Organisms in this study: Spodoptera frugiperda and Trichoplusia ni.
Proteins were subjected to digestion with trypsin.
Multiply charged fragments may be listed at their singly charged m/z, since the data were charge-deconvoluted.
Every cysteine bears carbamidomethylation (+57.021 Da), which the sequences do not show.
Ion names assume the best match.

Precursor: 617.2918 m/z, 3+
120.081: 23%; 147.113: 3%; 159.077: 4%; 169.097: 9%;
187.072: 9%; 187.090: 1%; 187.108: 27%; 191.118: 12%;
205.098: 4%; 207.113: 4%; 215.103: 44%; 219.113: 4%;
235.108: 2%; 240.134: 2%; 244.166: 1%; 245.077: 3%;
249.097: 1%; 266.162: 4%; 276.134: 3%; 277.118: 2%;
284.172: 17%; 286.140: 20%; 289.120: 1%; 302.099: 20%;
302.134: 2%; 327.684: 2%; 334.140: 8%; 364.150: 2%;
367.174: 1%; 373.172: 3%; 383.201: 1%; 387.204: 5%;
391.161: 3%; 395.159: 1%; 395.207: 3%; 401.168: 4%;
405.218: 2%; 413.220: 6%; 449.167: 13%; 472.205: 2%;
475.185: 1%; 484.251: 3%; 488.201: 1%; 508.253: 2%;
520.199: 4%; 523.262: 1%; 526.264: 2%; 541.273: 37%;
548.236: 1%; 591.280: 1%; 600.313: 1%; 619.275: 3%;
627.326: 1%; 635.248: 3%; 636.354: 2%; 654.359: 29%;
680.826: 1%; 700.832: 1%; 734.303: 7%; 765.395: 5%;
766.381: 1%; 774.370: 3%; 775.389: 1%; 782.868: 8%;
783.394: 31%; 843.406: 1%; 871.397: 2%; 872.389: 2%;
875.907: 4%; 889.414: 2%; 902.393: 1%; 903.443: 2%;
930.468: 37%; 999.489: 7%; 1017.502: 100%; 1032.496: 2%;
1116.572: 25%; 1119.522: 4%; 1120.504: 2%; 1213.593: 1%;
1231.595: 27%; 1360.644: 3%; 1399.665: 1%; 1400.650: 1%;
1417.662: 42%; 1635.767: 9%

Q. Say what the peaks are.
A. 120.081: Imm-F | 147.113: y1+ | 159.077: int. DA-CO | 187.072: int. DA | 187.108: a2+ | 191.118: int. AF-CO | 205.098: int. FG | 207.113: y3++ | 215.103: b2+ | 219.113: int. AF | 235.108: int. SF | 245.077: int. ED | 266.162: y2-H2O+ | 276.134: int. AFG | 277.118: int. FE | 284.172: y2+ | 286.140: b3+ | 302.099: int. GED | 302.134: int. DVS | 327.684: y6++ | 334.140: int. DAF | 364.150: int. SFE | 383.201: y7-H2O++ | 391.161: int. DAFG | 395.207: y3-H2O+ | 401.168: int. GEDV | 413.220: y3+ | 449.167: int. FGED | 484.251: y4+ | 523.262: y5-H2O+ | 541.273: y5+ | 591.280: a6+ | 619.275: b6+ | 636.354: y6-H2O+ | 654.359: y6+ | 680.826: y12++ | 734.303: b7+ | 765.395: y7-H2O+ | 766.381: y7-NH3+ | 782.868: y14++ | 783.394: y7+ | 875.907: y16++ | 902.393: b9-H2O+ | 930.468: y8+ | 999.489: y9-H2O+ | 1017.502: y9+ | 1116.572: y10+ | 1213.593: y11-H2O+ | 1231.595: y11+ | 1360.644: y12+ | 1399.665: y13-H2O+ | 1400.650: y13-NH3+ | 1417.662: y13+ | 1635.767: y15+

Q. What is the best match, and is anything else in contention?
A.
  VDAFGEDVSFELGAEHK (confidence 0.99)

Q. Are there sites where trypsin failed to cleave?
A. There are none.

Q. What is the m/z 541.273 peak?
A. You are looking at y5+ at m/z 541.273, which corresponds to the last 5 residues (GAEHK), charge 1+.

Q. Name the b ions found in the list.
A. b2, b3, b6 and b7.